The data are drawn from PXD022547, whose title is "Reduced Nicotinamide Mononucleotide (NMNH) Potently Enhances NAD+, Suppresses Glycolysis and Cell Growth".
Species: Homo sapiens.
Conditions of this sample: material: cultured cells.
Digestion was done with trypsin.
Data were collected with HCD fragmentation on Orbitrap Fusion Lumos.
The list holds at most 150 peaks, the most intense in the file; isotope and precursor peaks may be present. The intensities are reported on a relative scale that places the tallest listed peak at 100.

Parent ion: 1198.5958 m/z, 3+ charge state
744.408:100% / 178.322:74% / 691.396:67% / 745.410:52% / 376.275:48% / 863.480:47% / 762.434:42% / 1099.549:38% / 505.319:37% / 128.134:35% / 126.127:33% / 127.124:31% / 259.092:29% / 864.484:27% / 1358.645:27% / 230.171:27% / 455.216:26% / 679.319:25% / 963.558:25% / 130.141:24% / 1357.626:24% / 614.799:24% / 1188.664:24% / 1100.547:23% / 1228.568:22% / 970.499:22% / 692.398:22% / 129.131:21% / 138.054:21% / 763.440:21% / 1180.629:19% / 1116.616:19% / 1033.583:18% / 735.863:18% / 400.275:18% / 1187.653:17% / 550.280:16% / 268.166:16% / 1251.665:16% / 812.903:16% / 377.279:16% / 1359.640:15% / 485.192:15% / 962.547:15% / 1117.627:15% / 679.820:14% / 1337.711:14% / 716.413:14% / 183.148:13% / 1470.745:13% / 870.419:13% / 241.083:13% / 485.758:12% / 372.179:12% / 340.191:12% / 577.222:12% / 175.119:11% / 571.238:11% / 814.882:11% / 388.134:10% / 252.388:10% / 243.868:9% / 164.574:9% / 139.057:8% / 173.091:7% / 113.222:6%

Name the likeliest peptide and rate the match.
(tmt)-AVTNEPEEEELATLSEEEIAM(ox)AVTAWEK(tmt) (very high, 99%)

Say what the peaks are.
[(126.127, "reporter"), (127.124, "reporter"), (128.134, "reporter"), (129.131, "reporter"), (130.141, "reporter"), (173.091, "int(AT)"), (230.171, "cleaved tag"), (241.083, "int(EE-H2O)"), (259.092, "int(EE)"), (372.179, "int(EEL)"), (376.275, "y1+"), (377.279, "y1+ 13C"), (388.134, "int(EEE)"), (400.275, "b2+"), (505.319, "y2+"), (691.396, "y3+"), (692.398, "y3+ 13C"), (716.413, "a5+"), (744.408, "b5+"), (745.410, "b5+ 13C"), (762.434, "y4+"), (763.440, "y4+ 13C"), (863.480, "y5+"), (864.484, "y5+ 13C"), (962.547, "y6+"), (970.499, "b7+"), (1033.583, "y7+"), (1099.549, "b8+"), (1100.547, "b8+ 13C"), (1116.616, "y8-CH4SO+"), (1117.627, "y8-CH4SO+ 13C"), (1180.629, "y8+"), (1187.653, "y9-CH4SO+"), (1188.664, "y9-CH4SO+ 13C"), (1228.568, "b9+"), (1251.665, "y9+"), (1357.626, "b10+")]